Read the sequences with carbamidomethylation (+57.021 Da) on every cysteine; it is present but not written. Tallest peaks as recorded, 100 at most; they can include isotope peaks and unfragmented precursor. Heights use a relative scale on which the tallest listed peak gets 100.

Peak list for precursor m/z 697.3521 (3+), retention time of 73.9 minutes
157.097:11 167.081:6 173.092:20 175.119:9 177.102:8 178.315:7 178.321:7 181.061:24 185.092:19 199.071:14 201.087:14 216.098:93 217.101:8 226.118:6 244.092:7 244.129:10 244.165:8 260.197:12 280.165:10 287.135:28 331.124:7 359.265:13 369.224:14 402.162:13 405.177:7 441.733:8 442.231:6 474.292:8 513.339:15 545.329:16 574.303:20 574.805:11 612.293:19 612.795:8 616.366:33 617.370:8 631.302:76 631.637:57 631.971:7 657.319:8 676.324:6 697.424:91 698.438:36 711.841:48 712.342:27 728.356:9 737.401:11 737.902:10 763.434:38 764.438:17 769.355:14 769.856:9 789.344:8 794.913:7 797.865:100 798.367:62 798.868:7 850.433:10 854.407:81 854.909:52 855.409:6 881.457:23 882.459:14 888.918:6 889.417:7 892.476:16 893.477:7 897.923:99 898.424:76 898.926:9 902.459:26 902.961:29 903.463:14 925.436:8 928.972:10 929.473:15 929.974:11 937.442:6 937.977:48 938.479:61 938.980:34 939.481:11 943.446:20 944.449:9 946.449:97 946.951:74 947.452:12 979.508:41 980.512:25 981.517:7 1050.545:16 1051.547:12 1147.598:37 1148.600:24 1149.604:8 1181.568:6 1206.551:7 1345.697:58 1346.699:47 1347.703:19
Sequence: SQASQDKPTPASEFAADVLK
Confidence: 99%
Elemental formula: C90H144N24O33
Calculated mass: 2089.0328 Da
Precursor error: +0.8 ppm
Cleavages seen: 15 of 19
Assignments: 260.197: y2, 359.265: y3, 474.292: y4, 545.329: y5, 616.366: y6, 763.434: y7, 892.476: y8, 979.508: y9, 1050.545: y10, 1147.598: y11, 574.303: y11++, 1345.697: y13, 737.401: y14++, 794.913: y15++, 902.459: y17++, 937.977: y18++, 216.098: b2, 287.135: b3, 943.446: b9, 850.433: y16-NH3++, 928.972: y18-H2O++, 929.473: y18-NH3++, 199.071: b2-NH3, 925.436: b9-H2O, 331.124: int(SQD), 402.162: int(ASQD), 405.177: int(FAAD), 442.231: int(DKPT), 217.101: b2 13C, 574.805: y11++ 13C, 617.370: y6 13C, 737.902: y14++ 13C, 764.438: y7 13C, 893.477: y8 13C, 902.961: y17++ 13C, 903.463: y17++ 13C2, 929.974: y18-NH3++ 13C, 938.479: y18++ 13C, 938.980: y18++ 13C2, 939.481: y18++ 13C3, 944.449: b9 13C, 980.512: y9 13C, 981.517: y9 13C2, 1051.547: y10 13C, 1148.600: y11 13C, 1149.604: y11 13C2, 1346.699: y13 13C, 1347.703: y13 13C2

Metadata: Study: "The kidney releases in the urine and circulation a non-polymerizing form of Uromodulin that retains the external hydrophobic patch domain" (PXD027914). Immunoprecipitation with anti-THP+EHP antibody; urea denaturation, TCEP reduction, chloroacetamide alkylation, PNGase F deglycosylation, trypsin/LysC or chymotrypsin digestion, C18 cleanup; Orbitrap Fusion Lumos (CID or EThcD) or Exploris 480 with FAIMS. Sample details: organism: Homo sapiens; method: Orbitrap Fusion Lumos, trypsin digest, EThcD. Proteolysis: trypsin. The technique used to fragment the peptides was HCD.